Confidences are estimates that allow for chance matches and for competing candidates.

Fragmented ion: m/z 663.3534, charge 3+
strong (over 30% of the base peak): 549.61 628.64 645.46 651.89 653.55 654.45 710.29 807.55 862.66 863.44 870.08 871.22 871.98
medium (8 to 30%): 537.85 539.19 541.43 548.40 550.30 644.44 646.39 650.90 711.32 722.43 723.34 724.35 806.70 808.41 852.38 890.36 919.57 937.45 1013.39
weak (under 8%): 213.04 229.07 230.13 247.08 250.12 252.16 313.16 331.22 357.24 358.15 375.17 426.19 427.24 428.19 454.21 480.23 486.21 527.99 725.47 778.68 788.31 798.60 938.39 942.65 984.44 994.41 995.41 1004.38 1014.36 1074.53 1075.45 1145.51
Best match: NK[Label:2H(4)]QGLETDNK[Label:2H(4)]ELAC[Carbamidomethyl]EVK[Label:2H(4)]
Reliability: secure, 99%
Modifications: a SILAC label on K2, a SILAC label on K10, carbamidomethylation on C14 and a SILAC label on K17
Monoisotopic mass: 1987.0434 Da
Mass error: -2.5 ppm
Cleavages seen: 11 of 16
Fragment assignments: b2-H2O at 229.07; b2-NH3 at 230.13; b2 at 247.08; y2 at 250.12; b3-H2O at 357.24; b3 at 375.17; y4 at 539.19; y9++ at 549.61; y12++ at 722.43; y6 at 723.34; y6 M+1 at 724.35; y14++ at 807.55; y7 at 852.38; b15++ at 870.08; y15++ at 871.22; b8 at 890.36; b16++ at 919.57; y16++ at 937.45; y8 at 984.44; b9 at 1004.38

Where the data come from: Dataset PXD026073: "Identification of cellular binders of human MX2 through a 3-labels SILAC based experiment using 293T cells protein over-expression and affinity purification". The sample under study is from Homo sapiens. Recorded for this sample: strain: 293T; material: cell lysate; extract: streptavidin affinity purification. The digesting enzyme was trypsin. The mass spectrometer was LTQ Orbitrap Velos. Fragment tolerance: 0.5 m/z.